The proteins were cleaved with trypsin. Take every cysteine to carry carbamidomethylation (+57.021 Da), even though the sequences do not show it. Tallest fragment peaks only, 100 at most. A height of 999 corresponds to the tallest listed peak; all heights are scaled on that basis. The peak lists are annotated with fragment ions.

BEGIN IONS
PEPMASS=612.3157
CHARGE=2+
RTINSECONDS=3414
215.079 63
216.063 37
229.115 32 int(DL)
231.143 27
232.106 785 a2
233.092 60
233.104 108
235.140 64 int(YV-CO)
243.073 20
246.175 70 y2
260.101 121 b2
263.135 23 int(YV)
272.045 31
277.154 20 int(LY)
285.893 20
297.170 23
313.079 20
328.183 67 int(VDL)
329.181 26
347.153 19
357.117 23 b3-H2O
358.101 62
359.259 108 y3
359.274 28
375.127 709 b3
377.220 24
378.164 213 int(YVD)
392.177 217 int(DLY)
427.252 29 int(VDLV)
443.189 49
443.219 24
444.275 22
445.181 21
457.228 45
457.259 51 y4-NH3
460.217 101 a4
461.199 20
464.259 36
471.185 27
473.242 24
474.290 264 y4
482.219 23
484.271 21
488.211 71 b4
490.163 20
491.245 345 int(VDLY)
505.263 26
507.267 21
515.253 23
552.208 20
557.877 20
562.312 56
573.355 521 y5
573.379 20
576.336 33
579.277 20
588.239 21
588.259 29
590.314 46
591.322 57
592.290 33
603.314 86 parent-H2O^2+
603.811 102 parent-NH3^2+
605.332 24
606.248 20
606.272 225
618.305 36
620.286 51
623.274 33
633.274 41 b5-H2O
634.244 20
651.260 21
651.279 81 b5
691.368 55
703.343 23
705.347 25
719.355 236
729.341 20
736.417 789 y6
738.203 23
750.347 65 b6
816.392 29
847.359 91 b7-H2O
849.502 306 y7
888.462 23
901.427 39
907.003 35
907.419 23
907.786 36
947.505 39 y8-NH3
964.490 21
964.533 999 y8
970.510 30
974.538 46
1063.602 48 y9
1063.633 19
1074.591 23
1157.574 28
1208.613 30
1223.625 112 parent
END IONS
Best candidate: CVDLYVDLVK - very high
Modifications: only the fixed ones
Elemental formula: C55H90N12O17S
Theoretical neutral mass: 1222.6268 Da
Precursor mass error: -8.1 ppm
Cleavages seen: 8 of 9
Measured neutral mass: 1222.617 Da
Order not shown by the fragments: V9-K10